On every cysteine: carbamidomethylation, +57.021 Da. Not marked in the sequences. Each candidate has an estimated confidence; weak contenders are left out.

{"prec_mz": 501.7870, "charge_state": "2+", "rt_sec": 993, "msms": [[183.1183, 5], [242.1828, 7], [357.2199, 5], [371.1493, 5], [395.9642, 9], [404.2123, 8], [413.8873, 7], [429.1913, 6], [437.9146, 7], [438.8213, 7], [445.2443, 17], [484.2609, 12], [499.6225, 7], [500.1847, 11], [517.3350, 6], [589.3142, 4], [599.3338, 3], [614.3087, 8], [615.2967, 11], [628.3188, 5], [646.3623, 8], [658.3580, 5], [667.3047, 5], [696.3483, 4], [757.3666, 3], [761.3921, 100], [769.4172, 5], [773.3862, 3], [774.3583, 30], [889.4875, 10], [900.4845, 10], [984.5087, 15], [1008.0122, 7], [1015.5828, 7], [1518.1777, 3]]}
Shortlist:
1. LKDELAVSK [0.99]
Modified residues: none | Mass error: -16.2 ppm | Protein match: B-cell receptor-associated protein (Cadr_000002493, A0A5N4C104) | Protein positions: 193-201 | Observed mass: 1001.559 Da
Labelled peaks:
* 242.1828 = b2
* 357.2199 = b3
* 429.1913 = DELA internal
* 445.2443 = y8++
* 517.3350 = y5
* 599.3338 = b5
* 646.3623 = y6
* 761.3921 = y7
* 769.4172 = b7
* 889.4875 = y8

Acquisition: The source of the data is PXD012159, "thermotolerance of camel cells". The sample is from Camelus dromedarius. Digestion protease: trypsin. Tandem mass spectra were obtained on TripleTOF 5600.